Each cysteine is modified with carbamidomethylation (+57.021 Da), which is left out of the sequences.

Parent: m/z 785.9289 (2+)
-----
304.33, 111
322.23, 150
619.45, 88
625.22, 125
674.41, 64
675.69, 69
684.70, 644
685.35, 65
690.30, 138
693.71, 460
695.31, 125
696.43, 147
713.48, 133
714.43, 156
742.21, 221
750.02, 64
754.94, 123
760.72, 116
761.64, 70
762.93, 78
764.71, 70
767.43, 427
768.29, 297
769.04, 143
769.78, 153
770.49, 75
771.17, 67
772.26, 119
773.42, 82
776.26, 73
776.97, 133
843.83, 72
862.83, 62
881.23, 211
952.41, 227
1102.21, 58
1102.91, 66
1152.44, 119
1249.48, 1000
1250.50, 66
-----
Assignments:
322.23  b3
619.45  b6
625.22  y11^2
684.70  y12-H2O^2
690.30  b7
693.71  y12^2
695.31  y5
776.97  prec-H2O^2
881.23  y7
952.41  y8
1152.44  y10
1249.48  y11
1250.50  y11 M+1
Candidates, best first:
#1 LAHPSLAGELLCQR[+6.0201] | confident
Monoisotopic mass: 1569.8393 Da
Species: Mus musculus
Precursor neutral mass: 1569.843 Da

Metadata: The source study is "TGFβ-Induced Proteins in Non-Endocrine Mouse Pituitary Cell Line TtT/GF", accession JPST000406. The origin of the sample is Mus musculus. Experimental condition: strain: TtT/GF; material: cultured cells; silac mix: vehicle (light) and SB431542 TGFβ receptor I inhibitor (heavy); fraction: fraction 15. Cleaved with trypsin. Spectra were acquired on LTQ Orbitrap. Fragment masses are of low resolution, good to about 0.5 m/z.